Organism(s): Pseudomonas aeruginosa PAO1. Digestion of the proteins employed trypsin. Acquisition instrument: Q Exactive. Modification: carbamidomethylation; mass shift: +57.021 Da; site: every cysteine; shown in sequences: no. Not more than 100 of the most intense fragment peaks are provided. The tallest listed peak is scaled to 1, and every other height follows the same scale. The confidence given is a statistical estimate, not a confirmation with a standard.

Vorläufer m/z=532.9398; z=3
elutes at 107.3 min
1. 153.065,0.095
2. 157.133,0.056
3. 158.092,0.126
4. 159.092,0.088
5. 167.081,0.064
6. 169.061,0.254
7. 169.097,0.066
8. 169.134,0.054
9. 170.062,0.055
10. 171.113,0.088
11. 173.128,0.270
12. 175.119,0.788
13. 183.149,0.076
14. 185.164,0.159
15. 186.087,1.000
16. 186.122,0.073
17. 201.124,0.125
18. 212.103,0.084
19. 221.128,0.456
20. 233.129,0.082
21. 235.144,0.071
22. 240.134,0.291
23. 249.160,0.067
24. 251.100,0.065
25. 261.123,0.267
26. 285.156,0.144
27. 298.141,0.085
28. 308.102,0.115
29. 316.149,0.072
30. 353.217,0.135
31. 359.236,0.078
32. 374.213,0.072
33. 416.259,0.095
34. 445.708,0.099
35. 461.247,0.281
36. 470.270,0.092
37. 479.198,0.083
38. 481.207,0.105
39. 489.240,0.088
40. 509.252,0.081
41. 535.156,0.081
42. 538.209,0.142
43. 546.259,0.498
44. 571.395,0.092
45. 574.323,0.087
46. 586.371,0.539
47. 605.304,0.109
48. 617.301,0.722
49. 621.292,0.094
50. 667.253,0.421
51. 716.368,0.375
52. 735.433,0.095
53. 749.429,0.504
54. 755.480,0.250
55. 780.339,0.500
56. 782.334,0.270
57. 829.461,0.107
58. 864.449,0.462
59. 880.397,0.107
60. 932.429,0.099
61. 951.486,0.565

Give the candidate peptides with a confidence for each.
{"TFTSAPYIVAGNAER": "very strong, 99%"}

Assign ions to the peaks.
175.119 = y1, 617.301 = y6, 546.259 = y5, 221.128 = a2, 716.368 = y7, 158.092 = y1-17, 605.304 = b6, 829.461 = y8, 489.240 = y4
Likely co-fragmented peptide: LSDYGLQLR [z=2] - 201.124 = b2, 316.149 = b3, 416.259 = y3, 586.371 = y5, 749.429 = y6, 951.486 = y8